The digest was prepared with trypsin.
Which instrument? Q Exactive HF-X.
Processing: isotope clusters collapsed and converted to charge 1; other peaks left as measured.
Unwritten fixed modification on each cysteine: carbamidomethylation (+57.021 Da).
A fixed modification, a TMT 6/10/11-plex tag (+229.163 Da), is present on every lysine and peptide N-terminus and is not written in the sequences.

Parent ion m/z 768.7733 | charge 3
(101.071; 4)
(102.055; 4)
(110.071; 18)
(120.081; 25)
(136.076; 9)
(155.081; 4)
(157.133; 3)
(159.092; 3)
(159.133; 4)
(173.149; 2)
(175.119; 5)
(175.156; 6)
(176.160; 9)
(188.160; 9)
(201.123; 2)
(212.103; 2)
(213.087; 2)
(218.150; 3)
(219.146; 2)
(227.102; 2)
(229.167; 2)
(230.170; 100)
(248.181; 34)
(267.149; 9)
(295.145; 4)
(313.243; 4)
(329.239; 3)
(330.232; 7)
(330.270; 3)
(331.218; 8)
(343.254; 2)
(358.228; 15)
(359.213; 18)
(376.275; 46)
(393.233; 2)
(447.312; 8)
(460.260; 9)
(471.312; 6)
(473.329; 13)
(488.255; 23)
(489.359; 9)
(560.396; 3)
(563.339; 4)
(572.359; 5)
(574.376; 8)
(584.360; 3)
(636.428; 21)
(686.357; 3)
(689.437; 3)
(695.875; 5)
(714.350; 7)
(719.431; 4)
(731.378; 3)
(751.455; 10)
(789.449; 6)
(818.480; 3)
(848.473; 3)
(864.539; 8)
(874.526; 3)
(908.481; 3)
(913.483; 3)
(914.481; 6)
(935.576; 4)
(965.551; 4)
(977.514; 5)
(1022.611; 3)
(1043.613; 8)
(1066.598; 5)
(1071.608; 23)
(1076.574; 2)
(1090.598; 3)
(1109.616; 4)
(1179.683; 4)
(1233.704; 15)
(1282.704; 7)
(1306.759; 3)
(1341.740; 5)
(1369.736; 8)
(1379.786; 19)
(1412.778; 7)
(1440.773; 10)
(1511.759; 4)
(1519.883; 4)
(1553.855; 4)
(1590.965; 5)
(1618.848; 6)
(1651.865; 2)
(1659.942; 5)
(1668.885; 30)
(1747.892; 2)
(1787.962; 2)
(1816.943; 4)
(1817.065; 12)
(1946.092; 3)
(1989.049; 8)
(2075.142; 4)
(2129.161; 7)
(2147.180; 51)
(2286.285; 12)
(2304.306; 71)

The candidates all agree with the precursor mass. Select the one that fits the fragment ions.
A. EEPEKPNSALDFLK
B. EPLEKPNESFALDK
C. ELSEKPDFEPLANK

EEPEKPNSALDFLK, listed as A. Totals of matched b and y ions: 21 for A, 3 for B and 3 for C.

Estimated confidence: 0.99
Fragment annotation:
immonium E 102.055
immonium F 120.081
cleaved tag 230.170
a1 331.218
b1 359.213
y1 376.275
a2 460.260
b2 488.255
y2 489.359
int(PEK) 584.360
y3 636.428
a4 686.357
b4 714.350
y4 751.455
y5 864.539
b12++ 908.481
y6 935.576
y7 1022.611
a5 1043.613
b5 1071.608
y9 1233.704
b7 1282.704
a8 1341.740
b8 1369.736
a9 1412.778
b9 1440.773
b10 1553.855
y10 1590.965
b11-NH3 1651.865
b11 1668.885
y12 1817.065
y13 1946.092
p 2304.306